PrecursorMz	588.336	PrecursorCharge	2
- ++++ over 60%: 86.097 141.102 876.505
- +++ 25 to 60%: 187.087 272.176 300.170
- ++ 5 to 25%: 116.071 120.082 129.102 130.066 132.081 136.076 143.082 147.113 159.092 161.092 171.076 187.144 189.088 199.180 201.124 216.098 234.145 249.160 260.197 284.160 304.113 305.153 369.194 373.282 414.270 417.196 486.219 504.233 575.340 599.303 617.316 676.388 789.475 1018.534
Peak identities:
- y1, 147.113
- y2, 260.197
- y3, 373.282
- y5, 575.340
- y6, 676.388
- y7, 789.475
- y8, 876.505
- b2, 300.170
- y1-18, 129.102
- b3-18, 369.194
- a2, 272.176
- internal-TS-28, 161.092
- internal-TS-18, 171.076
- internal-TS, 189.088
- internal-SI, 201.124
- internal-TSD, 304.113
- internal-ITSD, 417.196
- immonium L/I, 86.097
- immonium W, 159.092
Likeliest peptide: LWSITSDILK, 99%
Share of listed intensity explained: 56%
Backbone bonds with an ion: 7 of 9
Precursor neutral mass: 1174.657 Da

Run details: The sample is from Verticillium dahliae JR2. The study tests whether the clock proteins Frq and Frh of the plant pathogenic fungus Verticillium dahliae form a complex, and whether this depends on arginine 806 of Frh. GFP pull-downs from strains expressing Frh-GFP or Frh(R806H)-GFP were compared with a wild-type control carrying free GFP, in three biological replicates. Conditions of this sample: strain: JR2; material: mycelium; medium: simulated xylem medium (liquid); time: 2 days. Proteins were digested with trypsin. Measured on Q Exactive HF (HCD).